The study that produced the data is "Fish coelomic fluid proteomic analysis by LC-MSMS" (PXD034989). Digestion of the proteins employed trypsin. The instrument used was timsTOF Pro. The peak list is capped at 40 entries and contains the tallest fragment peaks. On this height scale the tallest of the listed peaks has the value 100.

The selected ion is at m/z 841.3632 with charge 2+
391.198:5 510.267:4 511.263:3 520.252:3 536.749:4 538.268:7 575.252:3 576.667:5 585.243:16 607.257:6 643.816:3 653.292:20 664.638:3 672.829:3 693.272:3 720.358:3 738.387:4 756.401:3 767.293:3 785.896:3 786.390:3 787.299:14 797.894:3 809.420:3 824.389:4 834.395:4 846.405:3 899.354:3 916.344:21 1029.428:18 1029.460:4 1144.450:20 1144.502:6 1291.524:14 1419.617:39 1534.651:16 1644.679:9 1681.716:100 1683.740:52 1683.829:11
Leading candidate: FDKFDLESDSYC(+57.02)R (almost certain, 99%)
Modified residues: carbamidomethylation on C12 | Molecular formula: C73H104N18O26S | Calculated monoisotopic mass: 1680.7090 Da | Precursor error: +1.7 ppm | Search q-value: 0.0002 | Measured neutral mass: 1680.712 Da | Order not fixed by the main ion series: S8-D9, S10-R13
Ions assigned: 391.198 b3 | 510.267 a4 | 520.252 b4-H2O | 538.268 b4 | 585.243 y4 | 653.292 b5 | 787.299 y6 | 916.344 y7 | 1029.428 y8 | 1144.450 y9 | 1291.524 y10 | 1419.617 y11 | 1534.651 y12 | 1681.716 precursor